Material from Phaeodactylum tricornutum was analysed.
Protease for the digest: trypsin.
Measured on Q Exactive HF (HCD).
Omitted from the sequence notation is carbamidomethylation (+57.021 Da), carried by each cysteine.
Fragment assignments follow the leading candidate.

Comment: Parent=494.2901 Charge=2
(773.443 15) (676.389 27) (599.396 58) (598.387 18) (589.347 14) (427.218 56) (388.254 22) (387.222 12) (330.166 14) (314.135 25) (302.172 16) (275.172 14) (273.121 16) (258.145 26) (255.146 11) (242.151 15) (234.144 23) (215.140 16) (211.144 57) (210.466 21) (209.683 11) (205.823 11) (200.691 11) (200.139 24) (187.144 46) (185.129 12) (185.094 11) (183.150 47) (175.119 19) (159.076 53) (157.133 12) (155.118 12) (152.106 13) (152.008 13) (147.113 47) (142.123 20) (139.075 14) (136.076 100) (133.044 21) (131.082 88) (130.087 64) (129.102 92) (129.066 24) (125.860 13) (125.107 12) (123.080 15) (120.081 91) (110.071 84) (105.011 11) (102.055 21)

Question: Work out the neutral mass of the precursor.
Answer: The value is 986.566 Da, the product of (m/z − 1.00728) and 2.

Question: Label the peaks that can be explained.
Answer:
129.102 → y1-H2O
130.087 → y1-NH3
147.113 → y1
187.144 → a2
676.389 → y6
234.144 → y2
102.055 → imm E
215.140 → b2
773.443 → y7
387.222 → y7++

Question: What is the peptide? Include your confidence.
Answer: LTPSELISK (confidence 98%)

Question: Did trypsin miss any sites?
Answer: No, none.

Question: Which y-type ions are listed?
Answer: y1, y2, y6 and y7.